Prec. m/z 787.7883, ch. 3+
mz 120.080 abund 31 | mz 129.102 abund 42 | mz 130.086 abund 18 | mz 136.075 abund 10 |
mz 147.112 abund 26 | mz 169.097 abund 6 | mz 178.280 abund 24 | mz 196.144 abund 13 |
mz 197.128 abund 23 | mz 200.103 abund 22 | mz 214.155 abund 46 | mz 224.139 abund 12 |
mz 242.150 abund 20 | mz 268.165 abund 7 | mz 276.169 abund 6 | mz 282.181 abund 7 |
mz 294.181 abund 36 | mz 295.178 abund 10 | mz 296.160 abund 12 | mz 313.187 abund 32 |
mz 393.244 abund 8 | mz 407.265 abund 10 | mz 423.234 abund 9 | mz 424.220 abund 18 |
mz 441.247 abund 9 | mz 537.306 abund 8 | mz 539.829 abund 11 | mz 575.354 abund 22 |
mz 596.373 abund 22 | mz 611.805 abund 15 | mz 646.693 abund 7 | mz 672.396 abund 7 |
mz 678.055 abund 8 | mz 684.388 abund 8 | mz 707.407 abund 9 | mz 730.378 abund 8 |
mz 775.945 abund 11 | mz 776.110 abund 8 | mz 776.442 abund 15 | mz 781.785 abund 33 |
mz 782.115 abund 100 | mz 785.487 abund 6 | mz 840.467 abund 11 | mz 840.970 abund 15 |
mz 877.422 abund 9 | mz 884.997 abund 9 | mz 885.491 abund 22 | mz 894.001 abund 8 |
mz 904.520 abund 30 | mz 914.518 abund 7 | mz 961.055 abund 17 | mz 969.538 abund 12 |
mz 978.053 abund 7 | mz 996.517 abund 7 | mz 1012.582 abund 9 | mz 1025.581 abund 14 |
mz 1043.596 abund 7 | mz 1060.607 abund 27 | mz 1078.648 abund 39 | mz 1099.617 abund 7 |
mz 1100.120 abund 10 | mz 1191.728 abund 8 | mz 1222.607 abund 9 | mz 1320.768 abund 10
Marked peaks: F immonium = 120.080; y1-H2O = 129.102; y1-NH3 = 130.086; y1 = 147.112; int PA = 169.097; int AQ = 200.103; a2 = 214.155; b2-H2O = 224.139; b2 = 242.150; y2-H2O = 276.169; int PAL = 282.181; y2 = 294.181; b3-H2O = 295.178; b3-NH3 = 296.160; b3 = 313.187; y3 = 407.265; b4-H2O = 423.234; b4-NH3 = 424.220; b4 = 441.247; b5-NH3 = 537.306; y9++ = 539.829; y5 = 575.354; y10++ = 596.373; int PLRHPA = 672.396; y18+++ = 707.407; y13++ = 775.945; y13++ iso1 = 776.442; p-H2O+++ = 781.785; p-NH3+++ = 782.115; y14++ = 840.467; y14++ iso1 = 840.970; b15-H2O++ = 884.997; b15-NH3++ = 885.491; b15++ = 894.001; y15++ = 904.520; y16++ = 961.055; b17-NH3++ = 969.538; b17++ = 978.053; b18-H2O++ = 1025.581; y18++ = 1060.607; y9 = 1078.648; b19-NH3++ = 1099.617; b19-NH3++ iso1 = 1100.120; y10 = 1191.728; y11 = 1320.768
Matches:
* QLAQIKEMVELPLRHPALFK	confident
Modifications: none
Calculated mass: 2360.3402 Da
Backbone bonds with an ion: 13 of 19
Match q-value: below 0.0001
From protein: Transitional endoplasmic reticulum ATPase (Vcp, Q01853)
Position in protein: 212-231
Taxon: Mus musculus
Neutral mass: 2360.343 Da

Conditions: Sample origin: Mus musculus. Adult mouse testis lysate in nondenaturing buffer; IP with anti-SMG6, anti-SMG7 or rabbit IgG on Dynabeads Protein G; washed; nanoLC (C18, 30 min gradient) Orbitrap MS with HCD data-dependent acquisition. Experimental condition: material: chromatoid body from testis; genotype: Smg6 germ-cell conditional knockout (Ngn3-Cre); extract: DDX4 immunoprecipitation (chromatoid body isolation). Proteins were cut into peptides with trypsin. Tandem mass spectra were obtained on LTQ Orbitrap Elite by means of HCD fragmentation.